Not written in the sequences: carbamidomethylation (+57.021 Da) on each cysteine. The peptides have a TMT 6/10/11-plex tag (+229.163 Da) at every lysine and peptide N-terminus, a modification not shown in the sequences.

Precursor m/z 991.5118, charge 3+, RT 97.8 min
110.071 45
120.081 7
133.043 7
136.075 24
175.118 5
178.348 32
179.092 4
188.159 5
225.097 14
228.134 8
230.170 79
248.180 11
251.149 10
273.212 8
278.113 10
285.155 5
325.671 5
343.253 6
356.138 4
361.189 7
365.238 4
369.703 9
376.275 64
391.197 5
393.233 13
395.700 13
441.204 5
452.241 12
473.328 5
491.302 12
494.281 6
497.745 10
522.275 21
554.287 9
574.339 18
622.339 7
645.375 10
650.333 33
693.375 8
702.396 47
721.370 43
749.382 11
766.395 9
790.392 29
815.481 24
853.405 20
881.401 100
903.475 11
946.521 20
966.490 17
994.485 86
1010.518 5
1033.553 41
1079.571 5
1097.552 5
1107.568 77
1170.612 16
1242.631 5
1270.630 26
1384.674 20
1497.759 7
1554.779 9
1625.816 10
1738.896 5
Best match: YEQACILYNLGALHSM(+15.99)LGAMDK [medium]; or YEQACILYNLGALHSMLGAM(+15.99)DK [very low]
Positional isomers that this scan does not fully resolve.
Neutral mass: 2971.514 Da
Peak identities for the leading candidate: y1 376.28, y2 491.30, y3 622.34, y4 693.38, y7 1010.52, y8 1097.55, b1 393.23, b2 522.28, b3 650.33, b4 721.37, b5 881.40, b6 994.49, b7 1107.57, b8 1270.63, b9 1384.67, b10 1497.76, b11 1554.78, b12 1625.82, b13 1738.90, y7-64 946.52, y8-64 1033.55, y9-64 1170.61, a1 365.24, a2 494.28, a5 853.41, a6 966.49, a7 1079.57, a8 1242.63, int(HS) 225.10, int(NL) 228.13, int(LH) 251.15, int(YN) 278.11, int(NLG) 285.16, int(LYN) 391.20, H immonium 110.07, C(cam) immonium 133.04, Y immonium 136.08, whole tag 230.17

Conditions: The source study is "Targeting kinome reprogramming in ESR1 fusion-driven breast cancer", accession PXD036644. The study covers Homo sapiens and Mus musculus. The proteins were cleaved with trypsin. Instrument: LTQ Orbitrap, HCD.